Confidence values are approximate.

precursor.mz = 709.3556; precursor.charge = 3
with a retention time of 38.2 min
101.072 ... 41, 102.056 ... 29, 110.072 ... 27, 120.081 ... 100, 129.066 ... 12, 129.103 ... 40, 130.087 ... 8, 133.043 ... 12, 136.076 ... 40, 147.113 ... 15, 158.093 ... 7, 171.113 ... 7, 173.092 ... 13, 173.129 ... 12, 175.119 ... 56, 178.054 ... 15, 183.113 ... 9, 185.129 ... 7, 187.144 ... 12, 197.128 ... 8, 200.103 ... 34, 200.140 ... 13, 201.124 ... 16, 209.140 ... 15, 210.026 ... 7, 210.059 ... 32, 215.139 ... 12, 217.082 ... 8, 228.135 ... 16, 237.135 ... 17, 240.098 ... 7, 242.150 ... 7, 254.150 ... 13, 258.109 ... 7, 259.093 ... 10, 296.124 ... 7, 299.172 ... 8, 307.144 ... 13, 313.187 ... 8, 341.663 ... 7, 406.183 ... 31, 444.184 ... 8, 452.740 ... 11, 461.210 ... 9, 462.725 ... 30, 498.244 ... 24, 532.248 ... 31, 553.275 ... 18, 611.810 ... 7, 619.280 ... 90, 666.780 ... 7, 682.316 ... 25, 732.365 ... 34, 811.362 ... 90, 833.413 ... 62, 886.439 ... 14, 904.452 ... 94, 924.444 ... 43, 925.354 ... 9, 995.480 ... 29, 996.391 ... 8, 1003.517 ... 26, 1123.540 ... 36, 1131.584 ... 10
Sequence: HVSTQEEIAQVATISANGDR
Match probability: 0.99
Bonds covered: 14 of 19 | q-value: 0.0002 | Residues whose order the peaks leave open: H1-V2, S3-Q5, N17-D19
Peak identities:
imm Q	101.072
imm E	102.056
imm H	110.072
y1-NH3	158.093
internal VA	171.113
internal AT	173.092
internal IS-CO	173.129
y1	175.119
internal IS-H2O	183.113
internal IA	185.129
internal TI-CO	187.144
internal TI-H2O	197.128
internal AQ	200.103
internal QV-CO	200.140
internal IS	201.124
a2	209.140
internal TI	215.139
internal QV	228.135
b2	237.135
internal QE-H2O	240.098
internal QE	258.109
internal EE	259.093
internal AQV	299.172
internal IAQ	313.187
b6^2+	341.663
b7^2+	406.183
y4-NH3	444.184
y4	461.210
b8^2+	462.725
b9^2+	498.244
y5	532.248
b5	553.275
b11^2+	611.810
y6	619.280
b6	682.316
y7	732.365
b7	811.362
y8	833.413
y9-H2O	886.439
y9	904.452
b8	924.444
b9	995.480
y10	1003.517
b10	1123.540
y11	1131.584

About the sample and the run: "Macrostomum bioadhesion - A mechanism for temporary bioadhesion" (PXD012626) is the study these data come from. The sample was sourced from Macrostomum lignano. Sample conditions: strain: DV1; material: tail tissue; extract: deglycosylated. Proteolysis was carried out with trypsin. Fragmentation was carried out by HCD, with Q Exactive as the instrument.